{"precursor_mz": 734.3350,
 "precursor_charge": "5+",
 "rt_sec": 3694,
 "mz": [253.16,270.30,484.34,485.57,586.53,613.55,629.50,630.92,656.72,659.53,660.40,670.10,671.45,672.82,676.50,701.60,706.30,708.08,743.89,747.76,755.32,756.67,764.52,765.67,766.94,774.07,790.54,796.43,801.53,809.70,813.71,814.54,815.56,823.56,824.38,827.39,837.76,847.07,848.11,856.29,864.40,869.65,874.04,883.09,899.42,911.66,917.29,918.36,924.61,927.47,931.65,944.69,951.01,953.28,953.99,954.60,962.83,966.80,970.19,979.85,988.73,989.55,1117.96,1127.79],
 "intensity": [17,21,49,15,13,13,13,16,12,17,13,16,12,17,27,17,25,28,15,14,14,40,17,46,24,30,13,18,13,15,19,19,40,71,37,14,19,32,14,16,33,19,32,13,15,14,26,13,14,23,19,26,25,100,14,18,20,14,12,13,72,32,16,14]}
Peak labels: {"676.50": "y_5", "790.54": "y_6 +N", "927.47": "y_7 +H", "774.07": "y_12(2+)", "823.56": "y_13(2+) +V", "953.28": "y_15(2+) +C[Carbamidomethyl]V", "988.73": "y_16(2+) +A", "270.30": "b_2 +LR", "484.34": "b_4 +VD", "813.71": "b_7 +KNS", "765.67": "b_13(2+)", "847.07": "b_14(2+) +Y", "962.83": "b_16(2+) +AC[Carbamidomethyl]", "253.16": "b_2-NH3", "796.43": "b_7-NH3", "659.53": "y_16(3+) or y_5-NH3"}
Call: LRVDKNSWQEGDTYAC[Carbamidomethyl]VVMHEALHNHYTQK plus a calcium ion in place of two protons (+37.947 Da), site not determined
Est. probability: 90%
Neutral mass: 3666.639 Da

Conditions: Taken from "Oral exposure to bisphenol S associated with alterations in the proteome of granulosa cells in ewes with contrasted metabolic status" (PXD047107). The biological material was derived from Ovis aries. Conditions of this sample: strain: Ile-de-France; material: granulosa cells from preovulatory follicles; fraction: gel band 2. The protease used was trypsin. Source instrument: LTQ Orbitrap Velos. Fragment tolerance: 0.5 m/z.